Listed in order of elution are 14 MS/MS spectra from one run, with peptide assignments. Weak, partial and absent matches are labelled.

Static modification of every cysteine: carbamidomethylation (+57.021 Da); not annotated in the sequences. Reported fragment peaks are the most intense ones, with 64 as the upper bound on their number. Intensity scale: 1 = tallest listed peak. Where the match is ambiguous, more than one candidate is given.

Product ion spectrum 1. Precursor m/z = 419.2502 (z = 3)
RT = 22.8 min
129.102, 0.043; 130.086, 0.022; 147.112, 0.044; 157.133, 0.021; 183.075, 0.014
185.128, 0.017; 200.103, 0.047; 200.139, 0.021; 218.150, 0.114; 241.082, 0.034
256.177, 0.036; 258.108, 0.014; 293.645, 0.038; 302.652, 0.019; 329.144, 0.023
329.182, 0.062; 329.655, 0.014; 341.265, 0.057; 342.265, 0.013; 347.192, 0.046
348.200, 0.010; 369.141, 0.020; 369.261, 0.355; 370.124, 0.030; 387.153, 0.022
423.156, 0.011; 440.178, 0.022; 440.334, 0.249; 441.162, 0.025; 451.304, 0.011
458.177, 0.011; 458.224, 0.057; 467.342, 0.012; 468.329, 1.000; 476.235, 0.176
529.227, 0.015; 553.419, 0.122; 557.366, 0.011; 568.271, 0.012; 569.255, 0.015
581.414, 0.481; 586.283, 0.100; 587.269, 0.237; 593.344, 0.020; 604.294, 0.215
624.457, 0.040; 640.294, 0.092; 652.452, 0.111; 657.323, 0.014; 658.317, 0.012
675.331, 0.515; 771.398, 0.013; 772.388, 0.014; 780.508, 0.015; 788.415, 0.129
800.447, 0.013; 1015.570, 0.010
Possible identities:
1. RVLVLAQEEAK (confident, 99%)
Modifications: none; Error: -0.6 ppm; Explained intensity: 92%
Fragment assignments: 129.102 = y1-H2O, 130.086 = y1-NH3, 147.112 = y1, 157.133 = int(LA-CO), 185.128 = int(LA), 200.103 = int(AQ), 200.139 = y2-H2O, 218.150 = y2, 256.177 = b2, 258.108 = int(QE), 293.645 = y5-H2O²⁺, 302.652 = y5²⁺, 329.144 = int(AQE), 329.182 = y3-H2O, 329.655 = y6-NH3²⁺, 341.265 = a3, 347.192 = y3, 369.141 = int(QEE-H2O), 369.261 = b3, 387.153 = int(QEE), 440.334 = a4, 451.304 = b4-NH3, 458.224 = y4-H2O, 468.329 = b4, 476.235 = y4, 553.419 = a5, 581.414 = b5, 586.283 = y5-H2O, 587.269 = y5-NH3, 604.294 = y5, 624.457 = a6, 652.452 = b6, 657.323 = y6-H2O, 675.331 = y6, 780.508 = b7, 788.415 = y7

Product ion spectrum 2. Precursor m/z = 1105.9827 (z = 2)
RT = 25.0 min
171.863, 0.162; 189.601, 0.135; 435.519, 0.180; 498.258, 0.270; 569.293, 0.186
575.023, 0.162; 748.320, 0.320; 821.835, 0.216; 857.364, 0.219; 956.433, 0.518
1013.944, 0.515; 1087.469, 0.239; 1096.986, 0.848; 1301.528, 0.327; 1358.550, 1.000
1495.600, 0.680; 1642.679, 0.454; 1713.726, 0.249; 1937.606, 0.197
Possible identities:
1. SPDVVAFHGGGSGGSESESYER (fairly confident, 90%)
Modifications: none; Error: -0.2 ppm; Explained intensity: 80%
Fragment assignments: 498.258 = b5, 569.293 = b6, 821.835 = y16²⁺, 857.364 = y17²⁺, 956.433 = y19²⁺, 1013.944 = y20²⁺, 1096.986 = precursor-H2O²⁺, 1301.528 = y13, 1358.550 = y14, 1495.600 = y15, 1642.679 = y16, 1713.726 = y17

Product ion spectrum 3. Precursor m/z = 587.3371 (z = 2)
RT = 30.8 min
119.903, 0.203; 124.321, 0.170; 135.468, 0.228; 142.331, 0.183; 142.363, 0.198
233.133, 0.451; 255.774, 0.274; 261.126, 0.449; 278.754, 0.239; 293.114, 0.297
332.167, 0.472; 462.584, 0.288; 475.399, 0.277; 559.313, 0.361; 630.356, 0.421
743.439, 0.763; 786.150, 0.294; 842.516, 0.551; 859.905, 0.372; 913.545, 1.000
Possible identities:
1. M(ox)IAVLAGGVGAAK (fairly confident, 90%)
Modifications: oxidation on M1; Error: +0.8 ppm; Explained intensity: 60%
Fragment assignments: 233.133 = a2, 261.126 = b2, 332.167 = b3, 559.313 = y7, 630.356 = y8, 743.439 = y9, 842.516 = y10, 913.545 = y11

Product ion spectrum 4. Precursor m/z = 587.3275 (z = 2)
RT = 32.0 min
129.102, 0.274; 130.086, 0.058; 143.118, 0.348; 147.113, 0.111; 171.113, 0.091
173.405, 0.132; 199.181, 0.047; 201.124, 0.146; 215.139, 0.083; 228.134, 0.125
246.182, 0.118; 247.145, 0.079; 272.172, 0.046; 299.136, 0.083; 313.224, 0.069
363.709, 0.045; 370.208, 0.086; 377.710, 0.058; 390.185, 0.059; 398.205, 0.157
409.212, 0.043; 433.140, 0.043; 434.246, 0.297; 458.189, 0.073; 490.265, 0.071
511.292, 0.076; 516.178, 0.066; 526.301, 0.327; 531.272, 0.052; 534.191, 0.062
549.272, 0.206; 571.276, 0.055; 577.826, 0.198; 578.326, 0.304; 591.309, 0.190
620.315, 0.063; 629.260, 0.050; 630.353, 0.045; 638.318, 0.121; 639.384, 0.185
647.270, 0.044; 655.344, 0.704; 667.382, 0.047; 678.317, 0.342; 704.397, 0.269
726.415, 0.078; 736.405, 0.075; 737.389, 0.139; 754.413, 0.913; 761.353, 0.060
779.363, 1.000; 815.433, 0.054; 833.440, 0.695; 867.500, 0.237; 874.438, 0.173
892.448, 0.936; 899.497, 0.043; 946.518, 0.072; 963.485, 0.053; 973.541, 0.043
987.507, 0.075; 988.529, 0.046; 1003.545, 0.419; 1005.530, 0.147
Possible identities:
1. GIGIELTESVR (confident, 99%)
Modifications: none; Error: +0.3 ppm; Explained intensity: 23%
Fragment assignments: 143.118 = a2, 171.113 = b2, 228.134 = b3, 490.265 = y4, 578.326 = precursor-H2O²⁺, 591.309 = y5, 704.397 = y6, 815.433 = y7-H2O, 833.440 = y7, 946.518 = y8, 1003.545 = y9
Likely co-fragmented peptide: DIKPSNVLLTEDGMVK [z=3] - 147.113 = y1, 246.182 = y2, 434.246 = y4, 549.272 = y5, 655.344 = b6, 678.317 = y6, 754.413 = b7, 779.363 = y7, 867.500 = b8, 892.448 = y8, 1005.530 = y9

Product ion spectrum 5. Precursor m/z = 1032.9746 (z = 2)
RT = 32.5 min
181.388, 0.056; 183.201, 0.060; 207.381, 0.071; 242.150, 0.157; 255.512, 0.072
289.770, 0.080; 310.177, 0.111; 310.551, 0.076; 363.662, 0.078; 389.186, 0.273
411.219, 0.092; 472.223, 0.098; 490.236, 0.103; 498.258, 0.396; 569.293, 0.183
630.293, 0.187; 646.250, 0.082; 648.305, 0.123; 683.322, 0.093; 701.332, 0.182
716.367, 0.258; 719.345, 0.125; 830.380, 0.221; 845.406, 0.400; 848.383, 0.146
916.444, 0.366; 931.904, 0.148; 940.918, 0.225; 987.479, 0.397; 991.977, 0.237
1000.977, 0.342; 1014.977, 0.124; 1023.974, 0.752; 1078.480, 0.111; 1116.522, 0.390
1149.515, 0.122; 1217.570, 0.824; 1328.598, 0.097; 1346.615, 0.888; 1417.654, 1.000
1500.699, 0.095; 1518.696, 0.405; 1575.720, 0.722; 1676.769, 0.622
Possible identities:
1. LAGM(ox)TGTAETEAAEFASTYK (confident, 99%)
Modifications: oxidation on M4; Error: -0.5 ppm; Explained intensity: 90%
Fragment assignments: 242.150 = b3, 310.177 = y2, 389.186 = b4, 472.223 = b5-H2O, 490.236 = b5, 498.258 = y4, 569.293 = y5, 630.293 = b7-H2O, 648.305 = b7, 701.332 = b8-H2O, 716.367 = y6, 719.345 = b8, 830.380 = b9-H2O, 845.406 = y7, 848.383 = b9, 916.444 = y8, 931.904 = y18-H2O²⁺, 940.918 = y18²⁺, 987.479 = y9, 1000.977 = precursor-CH4SO²⁺, 1023.974 = precursor-H2O²⁺, 1078.480 = b11, 1116.522 = y10, 1149.515 = b12, 1217.570 = y11, 1328.598 = y12-H2O, 1346.615 = y12, 1417.654 = y13, 1500.699 = y14-H2O, 1518.696 = y14, 1575.720 = y15, 1676.769 = y16

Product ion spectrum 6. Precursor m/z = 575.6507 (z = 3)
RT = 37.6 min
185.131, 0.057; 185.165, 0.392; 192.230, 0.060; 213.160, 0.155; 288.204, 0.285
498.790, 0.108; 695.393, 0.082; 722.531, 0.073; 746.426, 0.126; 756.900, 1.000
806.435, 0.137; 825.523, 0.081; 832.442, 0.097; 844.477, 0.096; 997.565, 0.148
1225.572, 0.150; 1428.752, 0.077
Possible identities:
1. IVSGGTDVHLMLVDLR (fairly confident, 90%)
Modifications: none; Error: +0.7 ppm; Explained intensity: 71%
Fragment assignments: 185.165 = a2, 213.160 = b2, 288.204 = y2, 498.790 = y8²⁺, 746.426 = y6, 756.900 = y14²⁺, 806.435 = y15²⁺

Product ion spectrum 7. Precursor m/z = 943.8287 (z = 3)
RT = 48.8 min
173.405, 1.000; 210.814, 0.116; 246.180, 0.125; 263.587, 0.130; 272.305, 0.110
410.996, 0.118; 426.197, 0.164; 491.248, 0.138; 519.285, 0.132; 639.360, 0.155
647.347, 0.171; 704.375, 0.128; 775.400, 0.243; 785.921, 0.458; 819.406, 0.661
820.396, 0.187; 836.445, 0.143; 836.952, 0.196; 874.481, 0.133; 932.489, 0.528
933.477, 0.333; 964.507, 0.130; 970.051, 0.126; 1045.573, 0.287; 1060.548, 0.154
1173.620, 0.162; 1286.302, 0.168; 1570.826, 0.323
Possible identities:
1. DQSLFLAVQGVTPATQQLLGDQSWVK (fairly confident, 90%)
Modifications: none; Error: -2.3 ppm; Explained intensity: 57%
Fragment assignments: 246.180 = y2, 426.197 = b4-H2O, 519.285 = y4, 647.347 = y5, 704.375 = b6, 775.400 = b7, 785.921 = y14²⁺, 819.406 = y7, 836.445 = y15²⁺, 836.952 = y15²⁺ 13C, 874.481 = b8, 932.489 = y8, 1045.573 = y9, 1173.620 = y10, 1570.826 = y14

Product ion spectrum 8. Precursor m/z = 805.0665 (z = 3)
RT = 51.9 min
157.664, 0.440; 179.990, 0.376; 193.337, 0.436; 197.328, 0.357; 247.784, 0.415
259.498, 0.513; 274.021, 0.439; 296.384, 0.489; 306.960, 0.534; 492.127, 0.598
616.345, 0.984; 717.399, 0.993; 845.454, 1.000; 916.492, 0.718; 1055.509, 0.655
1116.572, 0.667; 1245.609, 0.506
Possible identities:
1. GGQDGAIDVELIEEAAQTALDAAR (fairly confident, 90%)
Modifications: none; Error: +0.3 ppm; Explained intensity: 55%
Fragment assignments: 616.345 = y6, 717.399 = y7, 845.454 = y8, 916.492 = y9, 1055.509 = b11, 1116.572 = y11, 1245.609 = y12

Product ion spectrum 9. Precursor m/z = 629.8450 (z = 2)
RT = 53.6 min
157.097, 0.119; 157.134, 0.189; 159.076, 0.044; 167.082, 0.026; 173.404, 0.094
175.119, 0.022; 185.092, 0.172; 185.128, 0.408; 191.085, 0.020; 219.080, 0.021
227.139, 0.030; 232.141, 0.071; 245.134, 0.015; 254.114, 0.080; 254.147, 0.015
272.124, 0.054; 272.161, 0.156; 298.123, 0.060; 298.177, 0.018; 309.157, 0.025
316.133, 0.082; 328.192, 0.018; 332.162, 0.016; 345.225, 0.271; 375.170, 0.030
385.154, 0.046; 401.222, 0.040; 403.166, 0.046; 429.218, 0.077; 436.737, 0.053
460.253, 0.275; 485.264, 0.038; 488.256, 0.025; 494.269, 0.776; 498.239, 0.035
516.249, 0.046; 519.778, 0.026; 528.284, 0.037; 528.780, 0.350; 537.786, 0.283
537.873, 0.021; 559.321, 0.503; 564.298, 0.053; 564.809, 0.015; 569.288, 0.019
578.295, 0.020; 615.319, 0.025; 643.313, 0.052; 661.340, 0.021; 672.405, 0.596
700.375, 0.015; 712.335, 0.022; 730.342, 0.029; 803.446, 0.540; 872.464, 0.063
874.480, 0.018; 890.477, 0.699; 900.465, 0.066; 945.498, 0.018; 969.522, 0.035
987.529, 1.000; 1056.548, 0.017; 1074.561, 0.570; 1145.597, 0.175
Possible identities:
1. LASPSMLVDIGR (confident, 99%)
Modifications: none; Error: +0.3 ppm; Explained intensity: 92%
Fragment assignments: 157.097 = int(SP-CO), 157.134 = a2, 159.076 = int(AS), 167.082 = int(SP-H2O), 175.119 = y1, 185.092 = int(SP), 185.128 = b2, 191.085 = int(SM-CO), 219.080 = int(SM), 232.141 = y2, 245.134 = int(ML), 254.114 = int(SPS-H2O), 254.147 = b3-H2O, 272.124 = int(SPS), 272.161 = b3, 298.123 = int(PSM-H2O), 316.133 = int(PSM), 332.162 = int(SML), 345.225 = y3, 403.166 = int(SPSM), 429.218 = int(PSML), 436.737 = y8-H2O²⁺, 460.253 = y4, 485.264 = y9-H2O²⁺, 494.269 = y9²⁺, 528.284 = int(PSMLV), 528.780 = y10-H2O²⁺, 537.786 = y10²⁺, 559.321 = y5, 564.298 = y11-H2O²⁺, 643.313 = int(PSMLVD), 672.405 = y6, 700.375 = b7, 803.446 = y7, 872.464 = y8-H2O, 890.477 = y8, 969.522 = y9-H2O, 987.529 = y9, 1056.548 = y10-H2O, 1074.561 = y10, 1145.597 = y11

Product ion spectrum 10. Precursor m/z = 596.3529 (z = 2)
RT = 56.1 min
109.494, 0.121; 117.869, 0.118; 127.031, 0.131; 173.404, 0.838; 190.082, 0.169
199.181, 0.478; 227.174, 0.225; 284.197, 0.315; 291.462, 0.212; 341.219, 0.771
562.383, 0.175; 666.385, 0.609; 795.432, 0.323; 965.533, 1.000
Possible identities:
1. LLGLEPIDPPK (confident, 99%)
Modifications: none; Error: +0.1 ppm; Explained intensity: 68%
Fragment assignments: 199.181 = a2, 227.174 = b2, 284.197 = b3, 341.219 = y3, 666.385 = y6, 795.432 = y7, 965.533 = y9

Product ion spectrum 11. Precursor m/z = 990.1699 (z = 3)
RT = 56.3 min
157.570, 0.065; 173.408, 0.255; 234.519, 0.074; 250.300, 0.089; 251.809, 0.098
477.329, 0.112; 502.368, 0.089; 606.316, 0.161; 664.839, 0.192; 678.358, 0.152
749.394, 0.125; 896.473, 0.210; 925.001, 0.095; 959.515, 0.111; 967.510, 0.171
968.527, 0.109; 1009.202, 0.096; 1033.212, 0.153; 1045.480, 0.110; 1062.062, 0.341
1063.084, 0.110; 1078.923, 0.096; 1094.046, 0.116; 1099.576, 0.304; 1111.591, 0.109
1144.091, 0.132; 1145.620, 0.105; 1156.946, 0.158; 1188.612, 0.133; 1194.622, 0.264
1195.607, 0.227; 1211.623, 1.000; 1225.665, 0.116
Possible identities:
1. DVGDIDTSIELLGASSALPFAFAPTGFTR (tentative, 60%)
Fragment assignments: 606.316 = y11²⁺, 678.358 = y6, 749.394 = y7, 896.473 = y8, 967.510 = y9, 1045.480 = b10, 1211.623 = y11

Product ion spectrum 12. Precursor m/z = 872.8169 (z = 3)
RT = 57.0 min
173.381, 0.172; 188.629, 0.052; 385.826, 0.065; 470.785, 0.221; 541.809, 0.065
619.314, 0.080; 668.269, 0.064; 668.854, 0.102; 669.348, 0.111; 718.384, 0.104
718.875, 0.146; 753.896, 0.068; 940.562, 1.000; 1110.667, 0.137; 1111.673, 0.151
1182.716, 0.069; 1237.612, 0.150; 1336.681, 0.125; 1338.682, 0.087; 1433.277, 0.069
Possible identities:
1. VASGALEYLDFAVVAGIPAALATLQR (tentative, 60%)
Fragment assignments: 470.785 = y9²⁺, 940.562 = y9, 1110.667 = y11, 1111.673 = y11 13C, 1237.612 = b12, 1336.681 = b13

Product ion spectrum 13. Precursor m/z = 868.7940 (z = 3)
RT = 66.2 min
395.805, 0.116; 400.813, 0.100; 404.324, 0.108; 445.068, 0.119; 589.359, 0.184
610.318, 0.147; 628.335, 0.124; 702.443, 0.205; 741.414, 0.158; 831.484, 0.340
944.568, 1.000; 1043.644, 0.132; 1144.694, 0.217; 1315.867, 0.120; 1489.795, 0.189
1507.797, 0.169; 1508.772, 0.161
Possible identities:
1. ADVQTLLDQISEM(ox)TVIELSELLK (fairly confident, 90%)
Modifications: oxidation on M13; Error: -0.5 ppm; Explained intensity: 80%
Fragment assignments: 589.359 = y5, 610.318 = b6-H2O, 628.335 = b6, 702.443 = y6, 741.414 = b7, 831.484 = y7, 944.568 = y8, 1043.644 = y9, 1144.694 = y10, 1489.795 = y13-H2O, 1507.797 = y13

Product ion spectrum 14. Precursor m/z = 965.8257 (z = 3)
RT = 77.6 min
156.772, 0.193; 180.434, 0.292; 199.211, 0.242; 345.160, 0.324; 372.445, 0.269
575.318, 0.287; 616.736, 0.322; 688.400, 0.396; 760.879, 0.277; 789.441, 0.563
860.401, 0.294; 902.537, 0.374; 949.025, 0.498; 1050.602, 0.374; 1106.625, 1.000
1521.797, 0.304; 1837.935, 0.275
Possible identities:
1. SAWMIAAELASMLGDELGFLTLADITR (fairly confident, 90%)
Modifications: none; Error: -0.2 ppm; Explained intensity: 52%
Fragment assignments: 345.160 = b3, 575.318 = y5, 688.400 = y6, 789.441 = y7, 860.401 = b8, 902.537 = y8, 1106.625 = y10

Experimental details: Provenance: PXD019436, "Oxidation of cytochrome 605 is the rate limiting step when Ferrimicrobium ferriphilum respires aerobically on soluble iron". Organism: Ferrimicrobium acidiphilum DSM 19497. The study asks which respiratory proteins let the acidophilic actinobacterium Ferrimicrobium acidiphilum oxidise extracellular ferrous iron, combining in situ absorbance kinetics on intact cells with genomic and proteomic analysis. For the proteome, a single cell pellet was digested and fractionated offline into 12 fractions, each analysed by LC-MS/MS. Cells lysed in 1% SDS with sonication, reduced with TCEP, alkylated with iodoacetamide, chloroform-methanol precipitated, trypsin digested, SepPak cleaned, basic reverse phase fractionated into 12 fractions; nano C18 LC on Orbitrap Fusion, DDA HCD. Sample details: strain: DSM 19497; material: cells. Proteolytic enzyme: trypsin. Precursors were fragmented using HCD; instrument: Orbitrap Fusion.